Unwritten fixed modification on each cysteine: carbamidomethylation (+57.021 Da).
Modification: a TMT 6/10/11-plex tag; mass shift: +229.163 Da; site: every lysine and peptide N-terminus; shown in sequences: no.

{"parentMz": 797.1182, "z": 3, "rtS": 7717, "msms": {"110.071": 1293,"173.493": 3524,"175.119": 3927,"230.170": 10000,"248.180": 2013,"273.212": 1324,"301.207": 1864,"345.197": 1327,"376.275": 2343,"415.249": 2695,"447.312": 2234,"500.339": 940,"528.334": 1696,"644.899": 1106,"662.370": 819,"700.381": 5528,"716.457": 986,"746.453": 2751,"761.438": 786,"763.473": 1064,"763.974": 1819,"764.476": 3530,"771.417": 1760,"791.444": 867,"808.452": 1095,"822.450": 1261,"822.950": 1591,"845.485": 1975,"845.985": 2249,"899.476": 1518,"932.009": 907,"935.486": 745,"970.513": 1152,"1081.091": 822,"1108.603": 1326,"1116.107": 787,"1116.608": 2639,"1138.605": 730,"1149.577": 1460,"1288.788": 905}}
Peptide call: ANIGDAQAMGQKPITFLR
Est. probability: 99%
Chemical formula: C100[13C]8H179N27[15N]2O29S | Precursor error: -1.1 ppm | Explained intensity: 58% | Backbone bonds with an ion: 10 of 17 | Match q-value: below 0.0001 | Protein match: Alanine aminotransferase 1 (PPP1R16A, A0A287BMB4) | Location: 627-644 | Measured neutral mass: 2388.333 Da | Residues the ladder does not order: G4-D5, G10-K12, P13-L17
Marked peaks: y1 175.119 | y6 746.453 | y9 1288.788 | y9++ 644.899 | y13++ 845.485 | b1 301.207 | b2 415.249 | b3 528.334 | b5 700.381 | b6 771.417 | b7 899.476 | b8 970.513 | b12++ 822.450 | a1 273.212 | a3 500.339 | precursor-NH3+++ 791.444 | cleaved tag 230.170 | b12++ isotope 822.950 | y13++ isotope 845.985

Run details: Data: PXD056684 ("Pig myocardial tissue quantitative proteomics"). The sample originates from Sus scrofa domesticus. Myocardial proteins were digested with trypsin on 30K filters and labelled with TMT10plex. Peptides were separated on a 50 cm C18 nano-column with a 300 min gradient and analysed on an Orbitrap Fusion by DDA with HCD fragmentation. Sample conditions: strain: Large White; material: myocardial tissue. enzyme=trypsin. Fragmentation by HCD; spectra measured on Orbitrap Fusion.